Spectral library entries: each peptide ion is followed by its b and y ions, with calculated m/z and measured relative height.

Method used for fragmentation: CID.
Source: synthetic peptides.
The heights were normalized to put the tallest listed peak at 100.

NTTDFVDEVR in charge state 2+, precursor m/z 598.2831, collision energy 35
175.119|3 y1
216.098|25 b2
274.187|11 y2
309.166|1 y5²⁺
317.146|4 b3
403.230|10 y3
432.173|16 b4
440.214|1 y7²⁺
490.738|8 y8²⁺
518.257|39 y4
541.262|38 y9²⁺
579.241|13 b5
617.325|34 y5
678.309|15 b6
764.394|37 y6
793.336|5 b7
879.421|57 y7
922.379|5 b8
980.468|100 y8
1021.447|11 b9
1081.516|4 y9

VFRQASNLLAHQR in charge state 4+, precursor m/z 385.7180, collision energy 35
147.417|1 y3³⁺
152.092|1 y2²⁺
171.096|1 y4³⁺
175.119|1 y1
202.126|1 b3²⁺
208.791|1 y5³⁺
220.622|3 y3²⁺
246.485|1 y6³⁺
247.144|3 b2
256.140|2 y4²⁺
266.156|1 b4²⁺
284.500|1 y7³⁺
301.674|3 b5²⁺
303.178|2 y2
312.682|4 y5²⁺
313.510|1 y8³⁺
337.189|1 y9³⁺
345.190|2 b6²⁺
369.224|6 y6²⁺
379.876|1 y10³⁺
402.212|1 b7²⁺
403.245|1 b3
413.232|1 b11³⁺
426.246|22 y7²⁺
431.909|47 y11³⁺
440.236|3 y3
458.754|3 b8²⁺
469.762|11 y8²⁺
480.932|100 y12³⁺
505.281|3 y9²⁺
511.274|6 y4
515.296|1 b9²⁺
531.304|1 b4
550.814|1 b10²⁺
569.310|1 y10²⁺
602.341|1 b5
619.344|1 b11²⁺
624.358|3 y5
683.373|1 b12²⁺
689.373|1 b6
737.442|1 y6
803.416|1 b7
916.500|1 b8
938.517|1 y8

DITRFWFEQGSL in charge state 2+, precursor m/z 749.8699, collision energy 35
219.134|2 y2
229.118|1 b2
276.155|7 y3
330.166|1 b3
404.214|19 y4
410.211|1 b6²⁺
483.745|1 b7²⁺
486.267|22 b4
533.257|32 y5
548.267|3 b8²⁺
585.291|2 y9²⁺
612.296|12 b9²⁺
633.336|26 b5
635.814|11 y10²⁺
640.807|28 b10²⁺
680.325|77 y6
684.323|99 b11²⁺
819.415|100 b6
866.404|20 y7
966.483|99 b7
1013.473|16 y8
1095.526|57 b8
1169.574|4 y9
1223.584|47 b9
1270.621|5 y10
1280.606|12 b10
1367.638|1 b11

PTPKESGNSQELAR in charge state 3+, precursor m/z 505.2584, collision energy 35
175.119|1 y1
180.124|1 y3²⁺
199.108|7 b2
246.156|1 y2
277.153|1 b5²⁺
296.160|1 b3
308.674|1 y5²⁺
320.669|1 b6²⁺
349.179|1 b7²⁺
352.190|1 y6²⁺
359.240|3 y3
406.201|1 b8²⁺
409.212|1 y7²⁺
424.255|1 b4
449.717|1 b9²⁺
481.239|2 y9²⁺
488.283|11 y4
513.746|1 b10²⁺
553.298|1 b5
578.267|2 b11²⁺
609.807|1 y11²⁺
634.810|1 b12²⁺
640.330|1 b6
658.334|100 y12²⁺
670.328|1 b13²⁺
697.352|1 b7
703.373|2 y6
708.857|7 y13²⁺
811.394|1 b8
817.416|1 y7
874.438|1 y8
898.427|1 b9
961.470|1 y9
1026.485|1 b10
1090.512|1 y10
1155.528|1 b11

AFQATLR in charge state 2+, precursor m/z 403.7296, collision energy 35
219.113|55 b2
230.648|1 y4²⁺
288.203|8 y2
294.677|54 y5²⁺
347.171|33 b3
368.211|11 y6²⁺
389.251|23 y3
418.208|12 b4
460.288|84 y4
519.256|4 b5
588.346|100 y5
632.340|2 b6
735.415|1 y6